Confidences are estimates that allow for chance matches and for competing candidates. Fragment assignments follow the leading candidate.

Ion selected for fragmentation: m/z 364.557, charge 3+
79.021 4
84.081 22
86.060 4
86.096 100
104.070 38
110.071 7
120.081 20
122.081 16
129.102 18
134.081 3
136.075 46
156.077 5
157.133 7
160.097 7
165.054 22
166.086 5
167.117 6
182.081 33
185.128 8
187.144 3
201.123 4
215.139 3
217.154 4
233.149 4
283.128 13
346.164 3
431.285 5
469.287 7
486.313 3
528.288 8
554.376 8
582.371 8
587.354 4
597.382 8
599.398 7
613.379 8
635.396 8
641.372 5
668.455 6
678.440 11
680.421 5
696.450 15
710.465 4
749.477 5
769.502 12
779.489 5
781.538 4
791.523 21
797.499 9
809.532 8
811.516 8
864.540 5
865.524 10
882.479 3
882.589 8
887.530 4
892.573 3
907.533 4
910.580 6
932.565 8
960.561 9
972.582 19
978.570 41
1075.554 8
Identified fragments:
m/z 182.081: y1
m/z 283.128: y2
m/z 907.533: y7
m/z 978.570: y8
m/z 185.128: b2
m/z 469.287: b4
m/z 582.371: b5
m/z 710.465: b6
m/z 809.532: b7
m/z 910.580: b8
m/z 960.561: y8-H2O
m/z 167.117: b2-H2O
m/z 791.523: b7-H2O
m/z 892.573: b8-H2O
m/z 157.133: a2
m/z 554.376: a5
m/z 781.538: a7
m/z 882.589: a8
m/z 201.123: int VT
m/z 84.081: Imm-K-NH3
m/z 86.096: Imm-L/I
m/z 136.075: Imm-Y
Ranking:
1. LARQLKVTY, 0.99
Mods: none
Chemical formula: C50H86N14O13
Matched intensity: 51%
Backbone bonds with an ion: 7 of 8
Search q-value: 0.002
Protein: Ras-related protein R-Ras2 (RRAS2, P62070)
Taxon: Homo sapiens
Precursor neutral mass: 1090.649 Da

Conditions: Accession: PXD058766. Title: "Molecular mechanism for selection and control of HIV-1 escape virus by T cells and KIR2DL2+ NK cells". Species listed for the study: Homo sapiens and Human immunodeficiency virus 1. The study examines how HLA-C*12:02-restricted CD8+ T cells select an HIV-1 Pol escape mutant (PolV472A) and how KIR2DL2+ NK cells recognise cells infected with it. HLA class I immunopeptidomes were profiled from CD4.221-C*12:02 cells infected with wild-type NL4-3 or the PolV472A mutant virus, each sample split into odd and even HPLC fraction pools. Conditions of this sample: strain: CD4.221-C*12:02; material: B lymphoblastoid cells; treatment: HIV-1 NL4-3 infection; genotype: virus wild type; time: 3 days post infection; extract: HLA class I peptides (W6/32 immunoprecipitation); fraction: even fraction pool. These peptides were analyzed without prior protease digestion. Acquired on Q Exactive HF.